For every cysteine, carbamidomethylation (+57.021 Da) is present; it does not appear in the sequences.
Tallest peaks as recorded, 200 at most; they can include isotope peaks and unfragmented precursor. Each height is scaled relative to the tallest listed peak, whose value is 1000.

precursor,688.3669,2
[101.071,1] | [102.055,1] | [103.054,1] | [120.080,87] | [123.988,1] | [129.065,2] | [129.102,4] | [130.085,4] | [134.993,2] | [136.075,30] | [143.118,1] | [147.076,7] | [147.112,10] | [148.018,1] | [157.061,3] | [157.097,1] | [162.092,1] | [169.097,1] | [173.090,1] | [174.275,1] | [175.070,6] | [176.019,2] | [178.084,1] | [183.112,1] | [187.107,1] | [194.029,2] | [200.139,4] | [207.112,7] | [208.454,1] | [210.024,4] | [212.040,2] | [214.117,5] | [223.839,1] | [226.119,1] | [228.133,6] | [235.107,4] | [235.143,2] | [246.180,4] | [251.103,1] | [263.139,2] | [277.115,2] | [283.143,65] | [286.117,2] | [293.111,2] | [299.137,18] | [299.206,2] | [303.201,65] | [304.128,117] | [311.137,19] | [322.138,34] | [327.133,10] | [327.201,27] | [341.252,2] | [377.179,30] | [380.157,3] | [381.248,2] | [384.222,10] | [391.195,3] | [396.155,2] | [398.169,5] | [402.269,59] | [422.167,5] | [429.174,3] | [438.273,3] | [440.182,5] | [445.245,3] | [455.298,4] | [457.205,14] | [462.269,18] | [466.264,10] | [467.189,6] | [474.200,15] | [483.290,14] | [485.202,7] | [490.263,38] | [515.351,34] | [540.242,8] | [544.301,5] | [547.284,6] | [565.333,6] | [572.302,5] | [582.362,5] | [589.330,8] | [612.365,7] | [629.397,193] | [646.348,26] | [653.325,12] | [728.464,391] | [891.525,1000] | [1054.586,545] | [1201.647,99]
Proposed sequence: SSFYYVNLVGVK
Match probability: 99%
Molecular formula: C66H98N14O18 | Precursor mass error: +0.6 ppm | Bond coverage: 10 of 11 | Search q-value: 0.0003
Labelled peaks: y1 147.11; y2 246.18; y3 303.20; y4 402.27; y5 515.35; y6 629.40; y7 728.46; y8 891.53; y9 1054.59; y10 1201.65; b2 175.07; b3 322.14; b4 485.20; y1-18 129.10; y1-17 130.09; y6-17 612.37; b2-18 157.06; b3-18 304.13; b4-18 467.19; a2 147.08; a4 457.21; int. VG 157.10; int. NL-28 200.14; int. SF-28 207.11; int. VN 214.12; int. NL 228.13; int. SF 235.11; int. YV-28 235.14; int. YV 263.14; int. FY-28 283.14; int. YY-28 299.14; int. FY 311.14; int. YY 327.13; int. VNL 327.20; int. YVN 377.18; int. SFY-18 380.16; int. NLVG 384.22; int. SFY 398.17; int. FYY 474.20; int. YVNL 490.26; int. YYVN 540.24; imm F 120.08; imm Y 136.08

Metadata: The peptides result from digestion with trypsin. Instrument: Q Exactive.